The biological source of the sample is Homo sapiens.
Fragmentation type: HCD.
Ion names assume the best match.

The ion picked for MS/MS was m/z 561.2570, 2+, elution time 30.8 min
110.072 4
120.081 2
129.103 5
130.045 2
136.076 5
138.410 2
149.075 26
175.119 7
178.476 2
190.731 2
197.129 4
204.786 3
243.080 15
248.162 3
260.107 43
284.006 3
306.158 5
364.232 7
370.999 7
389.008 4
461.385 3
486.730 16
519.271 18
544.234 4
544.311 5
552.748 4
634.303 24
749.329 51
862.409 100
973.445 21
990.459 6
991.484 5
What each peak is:
175.12,y1 +R
306.16,y2 +M
519.27,y4 +NV
634.30,y5 +D
749.33,y6 +D
862.41,y7 +I
990.46,y8 +Q
260.11,b2 +MQ
973.45,y8-NH3
486.73,y8-H2O 2+
243.08,b2-NH3
552.75,prec-NH3 2+
Proposed peptides:
  MQIDDNVMR - 99%
Molecular formula: C44H76N14O16S2
Share of listed intensity explained: 76%
Backbone bonds with an ion: 7 of 8
Protein: Monoacylglycerol lipase ABHD2 (ABHD2, P08910)
Precursor neutral mass: 1120.499 Da
Stretches of unproven order: N6-V7